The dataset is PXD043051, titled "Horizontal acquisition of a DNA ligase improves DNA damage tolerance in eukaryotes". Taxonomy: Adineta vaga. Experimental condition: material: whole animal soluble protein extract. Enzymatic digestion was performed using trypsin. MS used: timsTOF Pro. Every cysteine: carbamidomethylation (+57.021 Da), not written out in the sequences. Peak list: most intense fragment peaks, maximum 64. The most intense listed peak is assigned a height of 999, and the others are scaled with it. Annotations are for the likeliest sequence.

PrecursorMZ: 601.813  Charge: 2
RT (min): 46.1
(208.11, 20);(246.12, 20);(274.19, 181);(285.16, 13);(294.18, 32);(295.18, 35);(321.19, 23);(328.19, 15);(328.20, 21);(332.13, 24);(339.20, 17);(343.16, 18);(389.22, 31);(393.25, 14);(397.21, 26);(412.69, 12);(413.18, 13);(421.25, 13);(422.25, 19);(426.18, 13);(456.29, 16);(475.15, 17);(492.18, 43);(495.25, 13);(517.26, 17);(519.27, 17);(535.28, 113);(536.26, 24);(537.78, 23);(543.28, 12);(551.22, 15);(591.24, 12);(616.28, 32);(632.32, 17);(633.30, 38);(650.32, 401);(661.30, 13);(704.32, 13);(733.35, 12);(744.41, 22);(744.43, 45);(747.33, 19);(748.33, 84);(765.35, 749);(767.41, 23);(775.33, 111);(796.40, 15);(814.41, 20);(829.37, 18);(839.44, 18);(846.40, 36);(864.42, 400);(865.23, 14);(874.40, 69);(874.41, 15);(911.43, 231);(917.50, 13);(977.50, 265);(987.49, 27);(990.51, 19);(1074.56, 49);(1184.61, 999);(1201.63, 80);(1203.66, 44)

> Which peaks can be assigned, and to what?
  274.19 y_2
  389.22 y_3
  650.32 y_5
  765.35 y_6
  864.42 y_7
  977.50 y_8
  1074.56 y_9
  537.78 y_9^2+
  339.20 b_3
  814.41 b_7
  632.32 y_5-18
  633.30 y_5-17
  747.33 y_6-18
  748.33 y_6-17
  208.11 b_2-18
  421.25 b_4-17
  535.28 b_5-18
  536.26 b_5-17
  796.40 b_7-18
  911.43 b_8-18
  328.19 internal IVD
  492.18 internal DNFD

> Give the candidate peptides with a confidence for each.
QPIVDNFDVR [confident]

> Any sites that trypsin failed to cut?
It has none.

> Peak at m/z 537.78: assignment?
m/z 537.78 is y_9^2+: the last 9 residues (PIVDNFDVR), charge 2+.

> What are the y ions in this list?
y2, y3, y5, y6, y7, y8 and y9.